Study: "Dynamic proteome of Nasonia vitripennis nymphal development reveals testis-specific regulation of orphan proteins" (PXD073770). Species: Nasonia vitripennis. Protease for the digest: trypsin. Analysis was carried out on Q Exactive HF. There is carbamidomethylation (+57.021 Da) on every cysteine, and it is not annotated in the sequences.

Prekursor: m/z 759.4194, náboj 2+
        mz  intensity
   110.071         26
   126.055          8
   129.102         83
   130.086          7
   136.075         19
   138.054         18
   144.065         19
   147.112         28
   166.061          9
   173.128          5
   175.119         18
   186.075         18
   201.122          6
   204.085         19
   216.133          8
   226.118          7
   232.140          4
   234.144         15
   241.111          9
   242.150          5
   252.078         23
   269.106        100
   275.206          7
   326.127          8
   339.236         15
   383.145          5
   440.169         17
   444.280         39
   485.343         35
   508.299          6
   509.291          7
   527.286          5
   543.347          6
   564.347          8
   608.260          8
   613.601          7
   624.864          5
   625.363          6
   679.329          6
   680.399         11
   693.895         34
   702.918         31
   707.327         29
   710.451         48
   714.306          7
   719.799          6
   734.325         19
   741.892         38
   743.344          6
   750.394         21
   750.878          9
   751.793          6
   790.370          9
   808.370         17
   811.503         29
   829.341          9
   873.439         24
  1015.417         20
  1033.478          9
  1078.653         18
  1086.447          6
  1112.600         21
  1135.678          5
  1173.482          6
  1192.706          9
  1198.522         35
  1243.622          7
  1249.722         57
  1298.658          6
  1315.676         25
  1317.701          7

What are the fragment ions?
y1+ +K at 147.112, y2+ +K at 275.206, y4+ +PL at 485.343, y7+ +PGA at 710.451, y8+ +T at 811.503, y11+ +PAV at 1078.653, y12+ +G at 1135.678, y13+ +G at 1192.706, y14+ +G at 1249.722, y14++ at 625.363, y15++ +H at 693.895, b2+ +MH at 269.106, b3+ +G at 326.127, b4+ +G at 383.145, b5+ +G at 440.169, b7+ +PA at 608.260, b8+ +V at 707.327, b9+ +T at 808.370, b12+ +PGA at 1033.478, b14+ +PL at 1243.622, y1-H2O+ at 129.102, y1-NH3+ at 130.086, b9-H2O+ at 790.370, a2+ at 241.111, a8+ at 679.329, int. VT-CO at 173.128, int. VT at 201.122, int. GPA at 226.118, int. PLK at 339.236, int. PGAPLK at 564.347, H immonium at 110.071

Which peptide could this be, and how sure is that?
- MHGGGPAVTPGAPLKK, secure

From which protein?
C-1-tetrahydrofolate synthase, cytoplasmic (A0A7M7QCK2), residues 722 to 737 (shared; other genes: 1).